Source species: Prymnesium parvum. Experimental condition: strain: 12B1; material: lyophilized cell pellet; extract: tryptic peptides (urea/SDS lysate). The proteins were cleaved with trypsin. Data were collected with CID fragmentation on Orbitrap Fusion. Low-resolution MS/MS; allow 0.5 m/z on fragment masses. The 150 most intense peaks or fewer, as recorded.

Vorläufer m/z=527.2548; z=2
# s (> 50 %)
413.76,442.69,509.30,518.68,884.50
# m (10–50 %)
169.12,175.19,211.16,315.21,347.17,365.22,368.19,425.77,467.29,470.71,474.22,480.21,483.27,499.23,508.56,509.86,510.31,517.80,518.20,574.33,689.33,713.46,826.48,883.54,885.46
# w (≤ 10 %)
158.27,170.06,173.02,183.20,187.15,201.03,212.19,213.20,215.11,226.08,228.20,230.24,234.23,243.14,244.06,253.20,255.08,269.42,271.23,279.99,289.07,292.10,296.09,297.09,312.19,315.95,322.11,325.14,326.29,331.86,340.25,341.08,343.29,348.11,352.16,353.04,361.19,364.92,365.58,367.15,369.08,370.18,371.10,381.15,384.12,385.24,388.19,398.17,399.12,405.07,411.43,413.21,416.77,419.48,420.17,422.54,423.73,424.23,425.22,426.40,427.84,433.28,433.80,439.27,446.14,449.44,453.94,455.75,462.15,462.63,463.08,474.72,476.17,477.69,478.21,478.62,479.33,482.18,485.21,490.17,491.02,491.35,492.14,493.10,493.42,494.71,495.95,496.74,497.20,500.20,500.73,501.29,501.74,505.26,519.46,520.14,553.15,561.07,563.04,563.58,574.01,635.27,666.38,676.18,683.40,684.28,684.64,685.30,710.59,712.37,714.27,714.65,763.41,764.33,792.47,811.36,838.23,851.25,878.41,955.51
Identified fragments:
| m/z | ion |
|---|---|
| 175.19 | y1 +R |
| 388.19 | y3 +VN |
| 574.33 | y5 +GE |
| 689.33 | y6 +D |
| 826.48 | y7 +H |
| 413.76 | y7(2+) |
| 470.71 | y8(2+) +N |
| 228.20 | b2 +IN |
| 365.22 | b3 +H |
| 480.21 | b4 +D |
| 666.38 | b6 +GE |
| 211.16 | b2-NH3 |
| 347.17 | b3-H2O |
| 518.68 | prec-H2O(2+) |
Putative IDs:
  INHDGEVNR, probability 99%
Modifications: none
Elemental formula: C42H68N16O16
Calculated monoisotopic mass: 1052.4999 Da
Precursor error: -4.6 ppm
Intensity explained: 28%
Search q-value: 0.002
Protein: Histone-binding protein RBBP4-like N-terminal domain-containing protein (AB1Y20_018546, A0AB34JQ95)
Position in protein: 118-126
Neutral mass: 1052.495 Da